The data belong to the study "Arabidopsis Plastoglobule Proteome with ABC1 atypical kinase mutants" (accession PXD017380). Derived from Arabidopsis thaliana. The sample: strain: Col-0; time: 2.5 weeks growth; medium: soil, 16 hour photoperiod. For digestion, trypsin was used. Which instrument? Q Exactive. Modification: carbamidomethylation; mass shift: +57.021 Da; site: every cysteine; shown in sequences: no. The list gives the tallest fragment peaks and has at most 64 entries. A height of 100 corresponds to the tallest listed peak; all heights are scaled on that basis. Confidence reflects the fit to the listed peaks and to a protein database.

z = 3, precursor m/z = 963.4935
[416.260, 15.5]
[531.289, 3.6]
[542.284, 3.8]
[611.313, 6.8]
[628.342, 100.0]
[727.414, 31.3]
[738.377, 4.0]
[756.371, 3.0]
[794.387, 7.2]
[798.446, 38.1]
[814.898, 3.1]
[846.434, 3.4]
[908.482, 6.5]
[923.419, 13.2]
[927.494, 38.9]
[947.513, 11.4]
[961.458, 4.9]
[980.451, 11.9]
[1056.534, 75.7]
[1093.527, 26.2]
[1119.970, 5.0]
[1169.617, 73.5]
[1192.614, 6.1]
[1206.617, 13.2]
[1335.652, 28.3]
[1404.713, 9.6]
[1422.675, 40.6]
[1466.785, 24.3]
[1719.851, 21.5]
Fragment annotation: 416.260 -> y(3) | 531.289 -> y(4) | 611.313 -> y(5)-NH3 | 628.342 -> y(5) | 727.414 -> y(6) | 794.387 -> b(6) | 798.446 -> y(7) | 923.419 -> b(7) | 927.494 -> y(8) | 980.451 -> b(8) | 1056.534 -> y(9) | 1093.527 -> b(9) | 1169.617 -> y(10) | 1206.617 -> b(10) | 1335.652 -> b(11) | 1422.675 -> b(12) | 1466.785 -> y(13) | 1719.851 -> b(15)
Candidates, best first:
1. MKEEYLEGLLESPTVIEEAVPDQLR | secure
Theoretical neutral mass: 2887.4525 Da | Intensity explained: 90% | Bonds covered: 15 of 24 | Precursor neutral mass: 2887.459 Da | Stretches of unproven order: M1-L6, P13-V15, Q23-R25